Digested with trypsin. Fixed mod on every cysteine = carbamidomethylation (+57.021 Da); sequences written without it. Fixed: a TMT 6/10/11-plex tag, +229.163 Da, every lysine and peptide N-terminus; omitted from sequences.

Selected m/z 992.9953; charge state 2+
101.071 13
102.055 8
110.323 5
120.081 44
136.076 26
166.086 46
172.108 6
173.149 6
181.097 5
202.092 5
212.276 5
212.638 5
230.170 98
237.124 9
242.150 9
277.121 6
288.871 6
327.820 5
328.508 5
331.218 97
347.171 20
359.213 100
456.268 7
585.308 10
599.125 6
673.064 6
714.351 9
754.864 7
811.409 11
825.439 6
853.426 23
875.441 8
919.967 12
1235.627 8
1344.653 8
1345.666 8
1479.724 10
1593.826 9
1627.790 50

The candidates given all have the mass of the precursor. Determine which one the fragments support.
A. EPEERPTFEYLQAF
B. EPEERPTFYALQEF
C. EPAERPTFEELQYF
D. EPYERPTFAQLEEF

(A)
Series b and y, matched ions: 7 for A, 5 for B, 3 for C and 3 for D.

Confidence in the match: very high, 99%
Annotated peaks:
imm Q: 101.071
imm E: 102.055
imm F: 120.081
imm Y: 136.076
y1: 166.086
tag ion: 230.170
y2: 237.124
int LQ: 242.150
int FE: 277.121
a1: 331.218
y3-H2O: 347.171
b1: 359.213
b2: 456.268
b3: 585.308
b4: 714.351
b5-NH3: 853.426
b9: 1344.653
b9 isotope: 1345.666